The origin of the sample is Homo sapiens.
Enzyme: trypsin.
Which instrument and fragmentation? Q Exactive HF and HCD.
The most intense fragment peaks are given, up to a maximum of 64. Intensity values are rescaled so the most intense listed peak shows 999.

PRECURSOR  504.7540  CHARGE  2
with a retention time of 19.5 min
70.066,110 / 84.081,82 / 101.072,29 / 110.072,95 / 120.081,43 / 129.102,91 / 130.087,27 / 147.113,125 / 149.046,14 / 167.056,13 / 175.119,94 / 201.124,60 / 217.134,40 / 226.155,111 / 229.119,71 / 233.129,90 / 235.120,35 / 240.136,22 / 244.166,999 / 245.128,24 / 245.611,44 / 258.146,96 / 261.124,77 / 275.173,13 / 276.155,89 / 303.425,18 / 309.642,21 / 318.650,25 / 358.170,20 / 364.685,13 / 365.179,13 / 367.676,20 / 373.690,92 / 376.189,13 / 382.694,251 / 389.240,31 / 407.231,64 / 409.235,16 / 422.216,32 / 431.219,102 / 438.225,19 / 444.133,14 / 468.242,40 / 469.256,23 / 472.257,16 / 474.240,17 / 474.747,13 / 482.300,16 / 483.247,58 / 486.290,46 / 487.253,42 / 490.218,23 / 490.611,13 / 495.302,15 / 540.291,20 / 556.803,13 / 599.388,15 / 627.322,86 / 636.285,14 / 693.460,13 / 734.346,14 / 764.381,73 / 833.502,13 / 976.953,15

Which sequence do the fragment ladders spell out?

Since the precursor at m/z 504.7540 has charge 2+, its neutral mass is 1007.493 Da.

y series, reading in from the C-terminus, initial value water plus a proton (19.018):
y1 147.113: +128.095 = K
y2 275.173: +128.060 = Q
y3 469.256: +194.083 = H(+57.02)
y4 540.291: +71.035 = A
y5 627.322: +87.031 = S
y6 764.381: +137.059 = H
Interval from the last y ion to the full peptide (MH+): 244.12 = a gap consistent with F + P, or L/I + M

b series from the N-terminal end, starting value H+ (1.007):
b2 245.128: +244.121 = a gap consistent with F + P, or L/I + M
b 734.346: +489.218 = an unresolved gap
From the last b ion to the whole peptide (MH+ - H2O): 256.14 = a gap consistent with K + Q

What the steps support is <gap 244.121>HSAH[Carbamidomethyl]QK; they leave the rest open.

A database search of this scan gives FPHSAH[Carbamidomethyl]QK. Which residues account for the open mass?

FP weighs 244.121, for the gap of 244.121.
Peptide mass: 1007.494 Da (calculated).

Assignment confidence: 90%
Matched peaks: y1 +K 147.11, y2 +Q 275.17, y3 +H[Carbamidomethyl] 469.26, y4 +A 540.29, y5 +S 627.32, y6 +H 764.38, y6++ 382.69, y7++ +P 431.22, b2 +FP 245.13, b6 734.35, b6++ 367.68, y1-H2O 129.10, y1-NH3 130.09, y2-NH3 258.15, y6-H2O++ 373.69, y7-H2O++ 422.22, a2 217.13, int. HSAH[Carbamidomethyl] 490.22, imm P 70.07, imm K-NH3 84.08, imm Q 101.07, imm H 110.07, imm F 120.08